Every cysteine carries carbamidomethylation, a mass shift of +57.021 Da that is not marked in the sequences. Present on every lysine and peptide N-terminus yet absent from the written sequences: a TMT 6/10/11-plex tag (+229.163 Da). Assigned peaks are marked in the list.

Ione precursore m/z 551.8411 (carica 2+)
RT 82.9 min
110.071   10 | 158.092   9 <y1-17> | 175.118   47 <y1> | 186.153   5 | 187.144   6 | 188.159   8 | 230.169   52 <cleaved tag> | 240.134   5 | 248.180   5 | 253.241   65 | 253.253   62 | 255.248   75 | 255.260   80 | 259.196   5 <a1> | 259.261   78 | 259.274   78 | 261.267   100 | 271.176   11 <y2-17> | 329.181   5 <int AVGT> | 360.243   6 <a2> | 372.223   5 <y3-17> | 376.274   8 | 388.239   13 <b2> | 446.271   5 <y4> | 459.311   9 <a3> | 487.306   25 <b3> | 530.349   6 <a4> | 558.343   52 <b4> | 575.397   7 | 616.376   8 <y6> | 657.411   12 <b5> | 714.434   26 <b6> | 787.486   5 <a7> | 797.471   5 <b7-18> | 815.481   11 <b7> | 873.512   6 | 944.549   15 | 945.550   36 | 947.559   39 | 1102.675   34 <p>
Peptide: GTVAVGTLR
Confidence: almost certain
Modifications: only the fixed ones | Chemical formula: C45[13C]4H88N13[15N]O14 | Theoretical neutral mass: 1101.6709 Da | Precursor error: -2.9 ppm | Backbone bonds with an ion: 7 of 8 | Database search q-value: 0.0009 | Organism: Mytilus galloprovincialis | Order taken from the database: G1-T2

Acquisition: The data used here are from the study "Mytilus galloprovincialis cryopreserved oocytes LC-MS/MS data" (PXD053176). Species sampled: Mytilus galloprovincialis. Experimental condition: material: oocytes; multiplexed conditions: seawater control, DMSO 1.5 M, ethylene glycol 1.5 M, each cryoprotectant with flash freezing or monitored slow freezing; fraction: 5. Digest: trypsin. The measurements were made on LTQ Orbitrap Elite.